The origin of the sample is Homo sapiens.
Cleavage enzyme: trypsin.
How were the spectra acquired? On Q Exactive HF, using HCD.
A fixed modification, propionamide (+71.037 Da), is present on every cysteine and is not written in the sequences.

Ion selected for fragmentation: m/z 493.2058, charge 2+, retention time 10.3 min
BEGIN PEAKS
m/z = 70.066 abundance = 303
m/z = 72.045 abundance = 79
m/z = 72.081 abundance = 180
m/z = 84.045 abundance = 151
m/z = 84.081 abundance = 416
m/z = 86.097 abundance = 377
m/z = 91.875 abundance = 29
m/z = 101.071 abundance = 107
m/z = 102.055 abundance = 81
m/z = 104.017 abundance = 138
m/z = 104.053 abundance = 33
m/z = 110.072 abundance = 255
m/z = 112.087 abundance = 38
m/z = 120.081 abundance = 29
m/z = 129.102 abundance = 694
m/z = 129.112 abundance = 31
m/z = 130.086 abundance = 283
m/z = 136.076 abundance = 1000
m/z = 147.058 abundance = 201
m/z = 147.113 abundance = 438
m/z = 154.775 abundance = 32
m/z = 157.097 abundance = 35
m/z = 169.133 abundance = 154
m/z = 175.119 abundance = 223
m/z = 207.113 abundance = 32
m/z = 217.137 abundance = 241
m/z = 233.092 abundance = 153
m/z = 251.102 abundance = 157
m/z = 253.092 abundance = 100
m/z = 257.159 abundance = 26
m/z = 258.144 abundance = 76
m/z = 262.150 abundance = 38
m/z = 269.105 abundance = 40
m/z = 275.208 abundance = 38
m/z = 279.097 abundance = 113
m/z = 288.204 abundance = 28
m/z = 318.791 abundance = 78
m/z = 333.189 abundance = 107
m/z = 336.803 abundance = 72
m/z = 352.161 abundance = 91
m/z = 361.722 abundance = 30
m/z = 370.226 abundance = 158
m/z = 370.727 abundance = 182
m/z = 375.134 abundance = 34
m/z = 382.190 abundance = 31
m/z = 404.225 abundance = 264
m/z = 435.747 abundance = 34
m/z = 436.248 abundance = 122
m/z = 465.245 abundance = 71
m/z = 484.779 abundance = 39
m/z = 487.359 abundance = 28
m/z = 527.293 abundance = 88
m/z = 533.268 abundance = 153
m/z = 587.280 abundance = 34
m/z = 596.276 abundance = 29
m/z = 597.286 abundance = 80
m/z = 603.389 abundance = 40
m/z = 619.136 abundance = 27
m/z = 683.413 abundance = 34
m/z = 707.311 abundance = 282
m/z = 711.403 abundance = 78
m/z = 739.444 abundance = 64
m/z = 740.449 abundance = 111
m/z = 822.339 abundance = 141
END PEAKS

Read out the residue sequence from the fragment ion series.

The neutral mass is 984.397 Da for the 2+ precursor at m/z 493.2058.

y series, read from the C-terminus, beginning at water plus a proton (19.018):
y1 175.119: +156.101 = R
y2 262.150: +87.031 = S
y3 333.189: +71.039 = A
y4 404.225: +71.036 = A
y5 533.268: +129.043 = E
y6 707.311: +174.043 = C(+71.04)
y7 822.339: +115.028 = D
Remaining mass between the last y ion and MH+: 163.07 = Y

matched_peptide = YDCEAASR; calculated_mass = 984.397 Da.

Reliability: almost certain
Fragment matches:
- 175.119: y1+
- 262.150: y2+
- 333.189: y3+
- 404.225: y4+
- 533.268: y5+
- 707.311: y6+
- 822.339: y7+
- 279.097: b2+
- 251.102: a2+
- 375.134: int CEA
- 84.045: imm E-H2O
- 102.055: imm E
- 112.087: imm R-NH3
- 129.112: imm R
- 136.076: imm Y